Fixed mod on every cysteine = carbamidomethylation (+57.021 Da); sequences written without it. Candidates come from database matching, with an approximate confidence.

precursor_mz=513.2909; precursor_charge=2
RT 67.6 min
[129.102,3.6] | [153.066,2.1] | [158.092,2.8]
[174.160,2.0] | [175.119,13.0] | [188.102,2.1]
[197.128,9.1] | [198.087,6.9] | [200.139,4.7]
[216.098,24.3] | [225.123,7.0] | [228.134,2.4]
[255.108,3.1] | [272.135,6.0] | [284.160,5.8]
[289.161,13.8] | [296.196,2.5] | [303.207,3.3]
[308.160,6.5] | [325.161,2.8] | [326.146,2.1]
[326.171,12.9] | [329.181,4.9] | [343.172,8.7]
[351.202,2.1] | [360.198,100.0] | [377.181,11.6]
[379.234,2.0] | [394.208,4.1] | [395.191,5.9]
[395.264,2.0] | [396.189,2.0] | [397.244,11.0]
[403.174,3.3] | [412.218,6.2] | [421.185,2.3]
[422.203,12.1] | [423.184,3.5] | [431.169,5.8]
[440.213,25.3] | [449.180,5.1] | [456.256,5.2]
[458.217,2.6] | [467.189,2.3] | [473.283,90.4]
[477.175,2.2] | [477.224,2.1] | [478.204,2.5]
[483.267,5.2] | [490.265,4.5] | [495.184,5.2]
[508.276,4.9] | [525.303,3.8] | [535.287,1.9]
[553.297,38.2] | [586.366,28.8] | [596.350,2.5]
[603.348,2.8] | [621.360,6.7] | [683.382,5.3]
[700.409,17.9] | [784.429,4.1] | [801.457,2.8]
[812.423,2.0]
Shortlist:
- [Gln->pyro-Glu]-QLTNLIANR (confidence 99%)
PTMs: cyclisation to pyroglutamate on the N-terminus; Formula: C44H76N14O14; Theoretical neutral mass: 1024.5665 Da; Precursor error: +0.7 ppm; Matched intensity: 78%; Backbone bonds with an ion: 7 of 8; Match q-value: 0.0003; Neutral mass: 1024.567 Da
Ion assignments: 158.092 y1-NH3; 175.119 y1; 188.102 TN-CO internal; 197.128 a2; 198.087 TN-H2O internal; 200.139 NL-CO internal; 216.098 TN internal; 225.123 b2; 228.134 NL internal; 272.135 y2-NH3; 289.161 y2; 308.160 b3-H2O; 326.171 b3; 329.181 LTN internal; 343.172 y3-NH3; 360.198 y3; 412.218 a4; 422.203 b4-H2O; 423.184 b4-NH3; 440.213 b4; 456.256 y4-NH3; 473.283 y4; 525.303 a5; 535.287 b5-H2O; 553.297 b5; 586.366 y5; 683.382 y6-NH3; 700.409 y6; 784.429 y7-NH3; 801.457 y7

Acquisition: The protein sample was treated with trypsin for digestion. The instrument was Q Exactive HF.